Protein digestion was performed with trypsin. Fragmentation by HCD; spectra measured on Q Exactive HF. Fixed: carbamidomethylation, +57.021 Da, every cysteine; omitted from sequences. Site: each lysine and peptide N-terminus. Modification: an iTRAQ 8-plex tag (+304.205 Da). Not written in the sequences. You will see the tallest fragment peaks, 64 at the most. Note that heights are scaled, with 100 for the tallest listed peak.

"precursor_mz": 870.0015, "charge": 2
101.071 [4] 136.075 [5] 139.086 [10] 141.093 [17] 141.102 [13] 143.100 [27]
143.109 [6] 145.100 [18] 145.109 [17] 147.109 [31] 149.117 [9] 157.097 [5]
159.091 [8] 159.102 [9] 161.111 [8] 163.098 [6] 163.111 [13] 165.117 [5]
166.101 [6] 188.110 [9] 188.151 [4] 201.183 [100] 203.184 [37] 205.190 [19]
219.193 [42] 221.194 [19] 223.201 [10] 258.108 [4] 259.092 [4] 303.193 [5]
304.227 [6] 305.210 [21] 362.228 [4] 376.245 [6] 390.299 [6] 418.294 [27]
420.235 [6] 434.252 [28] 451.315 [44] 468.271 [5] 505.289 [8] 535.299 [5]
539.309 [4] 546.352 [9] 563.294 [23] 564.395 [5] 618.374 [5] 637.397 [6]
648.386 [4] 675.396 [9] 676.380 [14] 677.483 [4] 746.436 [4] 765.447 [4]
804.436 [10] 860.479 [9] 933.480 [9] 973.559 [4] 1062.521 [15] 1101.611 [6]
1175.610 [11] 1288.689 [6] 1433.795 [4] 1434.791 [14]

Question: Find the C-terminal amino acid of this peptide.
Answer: K (lysine).

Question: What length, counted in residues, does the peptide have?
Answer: Its length is 9 residues.

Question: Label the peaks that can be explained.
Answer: y1 451.315, y2 564.395, y3 677.483, b1 434.252, b2 563.294, b3 676.380, b4 804.436, b5 933.480, b6 1062.521, b7 1175.610, b8 1288.689, a2 535.299, a3 648.386, Q immonium 101.071, whole tag 305.210

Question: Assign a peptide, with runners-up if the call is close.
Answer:
- EELQEELLK - 99%

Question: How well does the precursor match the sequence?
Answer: Referenced to the computed m/z of 870.0060, the error is -5.1 ppm.

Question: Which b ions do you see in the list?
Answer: b1, b2, b3, b4, b5, b6, b7 and b8.